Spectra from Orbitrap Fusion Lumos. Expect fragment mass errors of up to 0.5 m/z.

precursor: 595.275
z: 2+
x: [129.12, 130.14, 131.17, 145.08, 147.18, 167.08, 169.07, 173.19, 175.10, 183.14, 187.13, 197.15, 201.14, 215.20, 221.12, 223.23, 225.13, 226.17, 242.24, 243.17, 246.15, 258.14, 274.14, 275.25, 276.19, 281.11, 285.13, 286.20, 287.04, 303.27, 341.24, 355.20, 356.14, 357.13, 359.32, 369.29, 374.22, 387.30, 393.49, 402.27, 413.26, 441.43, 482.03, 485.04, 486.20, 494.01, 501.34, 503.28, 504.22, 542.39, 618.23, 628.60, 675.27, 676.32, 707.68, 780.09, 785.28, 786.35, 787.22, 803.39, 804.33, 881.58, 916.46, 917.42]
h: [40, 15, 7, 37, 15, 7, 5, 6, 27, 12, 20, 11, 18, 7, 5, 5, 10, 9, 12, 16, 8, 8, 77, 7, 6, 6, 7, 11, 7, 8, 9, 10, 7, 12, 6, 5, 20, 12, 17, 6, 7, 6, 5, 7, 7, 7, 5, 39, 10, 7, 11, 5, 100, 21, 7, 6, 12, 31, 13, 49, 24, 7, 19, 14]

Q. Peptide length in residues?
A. 9 residues in total.

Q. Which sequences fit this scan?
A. (ac)-CKLKGDFT(ph)R
P(correct): 0.95

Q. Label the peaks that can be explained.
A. 675.27 (y5+), 274.14 (b2+), 803.39 (y6+), 503.28 (y3+), 786.35 (y6-NH3+), 175.10 (y1+), 804.33 (y6+ 13C), 676.32 (y5+ 13C), 916.46 (y7+), 787.22 (y6-NH3+ 13C), 387.30 (b3+), 618.23 (y4+), 504.22 (y3+ 13C), 258.14 (y2-H3PO4+), 246.15 (a2+), 356.14 (y2+), 359.32 (a3+), 402.27 (y6++), 369.29 (b3-H2O+)